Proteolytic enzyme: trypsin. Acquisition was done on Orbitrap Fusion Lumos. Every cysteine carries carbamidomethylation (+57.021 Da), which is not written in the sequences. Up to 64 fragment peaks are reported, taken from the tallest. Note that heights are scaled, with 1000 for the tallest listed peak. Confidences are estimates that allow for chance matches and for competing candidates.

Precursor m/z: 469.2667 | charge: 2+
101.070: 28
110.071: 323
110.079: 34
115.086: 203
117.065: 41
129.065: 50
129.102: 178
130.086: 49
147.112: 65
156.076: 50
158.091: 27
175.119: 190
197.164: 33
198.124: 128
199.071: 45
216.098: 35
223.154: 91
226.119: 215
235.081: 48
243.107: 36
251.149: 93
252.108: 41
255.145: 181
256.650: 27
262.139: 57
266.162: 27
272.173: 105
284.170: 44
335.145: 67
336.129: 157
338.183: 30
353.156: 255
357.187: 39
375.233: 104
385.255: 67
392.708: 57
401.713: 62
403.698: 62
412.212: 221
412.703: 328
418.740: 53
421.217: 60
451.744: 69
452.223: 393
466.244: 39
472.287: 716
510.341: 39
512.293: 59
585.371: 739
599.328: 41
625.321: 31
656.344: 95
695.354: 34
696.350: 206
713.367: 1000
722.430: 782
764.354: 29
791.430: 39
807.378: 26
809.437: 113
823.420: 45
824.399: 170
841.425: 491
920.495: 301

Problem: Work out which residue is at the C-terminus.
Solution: R (arginine).

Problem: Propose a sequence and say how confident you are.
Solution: TNHLSLPR [99%]

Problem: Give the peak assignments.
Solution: 722.430 [y6]; 585.371 [y5]; 472.287 [y4]; 452.223 [int(NHLS)]; 110.071 [imm. H]; 353.156 [b3]; 175.119 [y1]; 255.145 [y2-NH3]; 336.129 [b3-NH3]; 272.173 [y2]; 385.255 [y3]; 335.145 [b3-H2O]; 418.740 [y7++]; 199.071 [b2-NH3]; 466.244 [b4]; 216.098 [b2]; 338.183 [int(HLS)]; 158.091 [y1-NH3]

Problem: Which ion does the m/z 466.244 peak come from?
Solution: The ion b4 gives the peak at m/z 466.244; it corresponds to the first 4 residues (TNHL), charge 1+.

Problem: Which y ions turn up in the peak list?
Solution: y1, y2, y3, y4, y5, y6 and y7.